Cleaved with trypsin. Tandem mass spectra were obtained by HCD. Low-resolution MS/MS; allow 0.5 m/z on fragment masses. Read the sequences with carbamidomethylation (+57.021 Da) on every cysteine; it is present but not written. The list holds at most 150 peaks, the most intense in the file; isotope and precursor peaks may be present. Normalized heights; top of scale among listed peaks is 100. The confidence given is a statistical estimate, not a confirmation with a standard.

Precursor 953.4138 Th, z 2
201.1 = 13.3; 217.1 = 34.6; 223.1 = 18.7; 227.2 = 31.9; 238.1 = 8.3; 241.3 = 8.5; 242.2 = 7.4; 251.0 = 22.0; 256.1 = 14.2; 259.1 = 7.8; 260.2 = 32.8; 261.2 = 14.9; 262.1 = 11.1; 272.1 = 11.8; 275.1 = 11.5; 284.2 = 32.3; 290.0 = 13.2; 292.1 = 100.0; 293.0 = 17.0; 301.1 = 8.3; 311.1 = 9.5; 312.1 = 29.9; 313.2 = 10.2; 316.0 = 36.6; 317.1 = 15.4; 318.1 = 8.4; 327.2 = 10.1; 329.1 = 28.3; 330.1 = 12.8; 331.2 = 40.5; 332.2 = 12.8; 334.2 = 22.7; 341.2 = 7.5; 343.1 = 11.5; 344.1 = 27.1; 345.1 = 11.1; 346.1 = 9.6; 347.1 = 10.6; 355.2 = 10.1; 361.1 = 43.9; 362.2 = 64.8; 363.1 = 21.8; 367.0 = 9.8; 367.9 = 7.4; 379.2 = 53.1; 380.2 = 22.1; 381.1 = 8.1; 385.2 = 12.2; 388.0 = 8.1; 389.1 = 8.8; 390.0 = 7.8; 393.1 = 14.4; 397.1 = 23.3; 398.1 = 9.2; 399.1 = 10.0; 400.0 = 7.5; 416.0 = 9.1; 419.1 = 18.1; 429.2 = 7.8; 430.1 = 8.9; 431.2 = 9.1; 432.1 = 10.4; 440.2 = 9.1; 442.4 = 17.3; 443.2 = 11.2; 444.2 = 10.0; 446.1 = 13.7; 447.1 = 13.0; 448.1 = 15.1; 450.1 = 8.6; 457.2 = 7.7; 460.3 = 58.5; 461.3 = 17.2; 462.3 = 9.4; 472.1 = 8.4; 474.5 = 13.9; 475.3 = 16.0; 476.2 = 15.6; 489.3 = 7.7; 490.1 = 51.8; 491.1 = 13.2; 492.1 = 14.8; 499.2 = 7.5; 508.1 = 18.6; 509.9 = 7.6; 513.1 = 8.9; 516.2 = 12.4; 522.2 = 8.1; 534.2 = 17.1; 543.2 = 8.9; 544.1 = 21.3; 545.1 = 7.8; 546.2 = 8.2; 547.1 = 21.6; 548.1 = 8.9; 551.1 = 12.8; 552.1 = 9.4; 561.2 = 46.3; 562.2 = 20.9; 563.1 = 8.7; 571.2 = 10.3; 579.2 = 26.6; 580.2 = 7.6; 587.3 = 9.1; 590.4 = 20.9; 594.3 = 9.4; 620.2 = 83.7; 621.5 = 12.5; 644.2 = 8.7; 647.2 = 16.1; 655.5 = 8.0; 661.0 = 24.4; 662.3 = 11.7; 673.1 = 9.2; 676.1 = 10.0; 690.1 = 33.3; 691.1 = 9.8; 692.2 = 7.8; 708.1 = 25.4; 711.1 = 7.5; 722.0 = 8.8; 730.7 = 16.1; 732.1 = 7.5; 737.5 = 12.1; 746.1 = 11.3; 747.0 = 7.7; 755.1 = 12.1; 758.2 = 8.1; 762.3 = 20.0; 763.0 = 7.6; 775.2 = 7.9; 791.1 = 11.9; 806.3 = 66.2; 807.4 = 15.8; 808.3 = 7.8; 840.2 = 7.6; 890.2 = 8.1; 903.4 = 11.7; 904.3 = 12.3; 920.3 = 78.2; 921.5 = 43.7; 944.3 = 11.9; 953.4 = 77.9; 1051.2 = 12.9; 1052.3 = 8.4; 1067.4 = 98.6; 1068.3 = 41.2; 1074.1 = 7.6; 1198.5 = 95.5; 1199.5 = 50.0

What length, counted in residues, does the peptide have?
Residues: 15.

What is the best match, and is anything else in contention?
ESYQAEMFNWCEALK
Probability: 0.99

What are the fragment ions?
1067.4 y_8, 1198.5 y_9, 620.2 y_5, 920.3 y_7, 806.3 y_6, 362.2 b_3-18, 460.3 y_4, 490.1 b_4-18, 1199.5 y_9 M+1, 561.2 b_5-18, 921.5 y_7 M+1, 1068.3 y_8 M+1, 331.2 y_3, 217.1 b_2, 690.1 b_6-18, 260.2 y_2, 579.2 b_5, 363.1 b_3-18 M+1, 508.1 b_4, 461.3 y_4 M+1, 807.4 y_6 M+1, 944.3 p-18^2+, 903.4 y_7-17, 580.2 b_5 M+1

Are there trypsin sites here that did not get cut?
No missed sites.

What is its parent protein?
Probable superoxide dismutase [Fe] (sodF, O35023), residues 4 to 18.

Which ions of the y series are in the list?
y2, y3, y4, y5, y6, y7, y8 and y9.

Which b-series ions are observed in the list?
b2, b4 and b5.